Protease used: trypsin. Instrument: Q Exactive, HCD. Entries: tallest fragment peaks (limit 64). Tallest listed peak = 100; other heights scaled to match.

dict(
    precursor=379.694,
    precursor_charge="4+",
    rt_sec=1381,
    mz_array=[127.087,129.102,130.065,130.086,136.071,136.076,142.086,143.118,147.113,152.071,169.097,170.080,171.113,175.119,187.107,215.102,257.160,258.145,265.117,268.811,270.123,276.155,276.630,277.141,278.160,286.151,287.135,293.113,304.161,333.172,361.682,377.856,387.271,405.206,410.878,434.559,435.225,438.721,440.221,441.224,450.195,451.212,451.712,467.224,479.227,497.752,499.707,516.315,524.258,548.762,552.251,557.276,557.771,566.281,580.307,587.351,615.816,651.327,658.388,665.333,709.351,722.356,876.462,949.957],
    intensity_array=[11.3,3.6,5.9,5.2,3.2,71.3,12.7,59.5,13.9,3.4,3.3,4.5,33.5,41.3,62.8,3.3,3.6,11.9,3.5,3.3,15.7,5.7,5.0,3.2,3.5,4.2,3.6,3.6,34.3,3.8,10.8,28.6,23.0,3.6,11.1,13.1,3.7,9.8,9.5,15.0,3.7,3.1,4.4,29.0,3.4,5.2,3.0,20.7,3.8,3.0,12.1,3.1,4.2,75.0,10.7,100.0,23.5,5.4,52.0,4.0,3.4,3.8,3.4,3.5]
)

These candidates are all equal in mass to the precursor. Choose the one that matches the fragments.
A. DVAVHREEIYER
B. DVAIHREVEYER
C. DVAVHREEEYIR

A (DVAVHREEIYER). Matched fragment ions of the b and y series: 13 for A, 8 for B and 11 for C.

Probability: 0.99
Fragment ions:
imm. Y 136.076
int VA-CO 143.118
int VA 171.113
y(1) 175.119
a(2) 187.107
b(2) 215.102
a(3) 258.145
int YE-CO 265.117
y(2)-H2O 286.151
y(2)-NH3 287.135
int YE 293.113
y(2) 304.161
y(8)^3+ 377.856
y(9)^3+ 410.878
y(10)^3+ 434.559
y(3)-NH3 450.195
y(3) 467.224
y(7)^2+ 497.752
int HREE 552.251
y(8)-H2O^2+ 557.276
y(8)-NH3^2+ 557.771
y(8)^2+ 566.281
y(4) 580.307
y(9)^2+ 615.816
y(10)^2+ 651.327
y(5) 709.351